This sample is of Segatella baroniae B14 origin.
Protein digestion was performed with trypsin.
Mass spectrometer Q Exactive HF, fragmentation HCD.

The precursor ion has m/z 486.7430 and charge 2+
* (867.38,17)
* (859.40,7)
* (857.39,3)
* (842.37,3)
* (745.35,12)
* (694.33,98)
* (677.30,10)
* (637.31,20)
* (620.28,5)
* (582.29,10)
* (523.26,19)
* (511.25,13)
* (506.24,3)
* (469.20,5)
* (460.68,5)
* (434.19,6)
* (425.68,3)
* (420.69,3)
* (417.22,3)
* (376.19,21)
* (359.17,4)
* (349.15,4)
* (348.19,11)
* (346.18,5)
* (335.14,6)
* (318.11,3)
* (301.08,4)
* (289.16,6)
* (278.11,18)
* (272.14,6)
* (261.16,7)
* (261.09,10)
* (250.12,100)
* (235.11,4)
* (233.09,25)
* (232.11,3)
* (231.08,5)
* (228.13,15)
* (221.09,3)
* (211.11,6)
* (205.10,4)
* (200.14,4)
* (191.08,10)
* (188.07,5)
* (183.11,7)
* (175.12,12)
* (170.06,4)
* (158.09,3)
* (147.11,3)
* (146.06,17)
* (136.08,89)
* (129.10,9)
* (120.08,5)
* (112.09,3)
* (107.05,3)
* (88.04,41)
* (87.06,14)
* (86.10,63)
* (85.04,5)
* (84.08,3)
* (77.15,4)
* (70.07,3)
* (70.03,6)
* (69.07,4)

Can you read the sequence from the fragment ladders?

Precursor m/z 486.7430, charge 2+, neutral mass 971.471 Da.

y ladder (C-terminus first), start = water + proton (19.018):
y1 147.11: +128.09 = K
y2 261.16: +114.05 = N
y3 348.19: +87.03 = S
y4 511.25: +163.06 = Y
y5 582.29: +71.04 = A
y6 745.35: +163.06 = Y
y7 859.40: +114.05 = N
End of the y ladder to MH+: 113.08 = L/I

The sequence assigned to this spectrum is INYAYSNK, and its computed mass is 971.471 Da. These steps cannot tell L from I.

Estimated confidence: very high, 99%
Labelled peaks: y1 = 147.11, y2 = 261.16, y3 = 348.19, y4 = 511.25, y5 = 582.29, y6 = 745.35, y7 = 859.40, b2 = 228.13, y1-H2O = 129.10, y7-NH3 = 842.37, b2-NH3 = 211.11, a2 = 200.14, int(YA) = 235.11, int(NY-CO) = 250.12, int(NY) = 278.11, int(NYA) = 349.15, Imm-K-NH3 = 84.08, Imm-L/I = 86.10, Imm-N = 87.06, Imm-Y = 136.08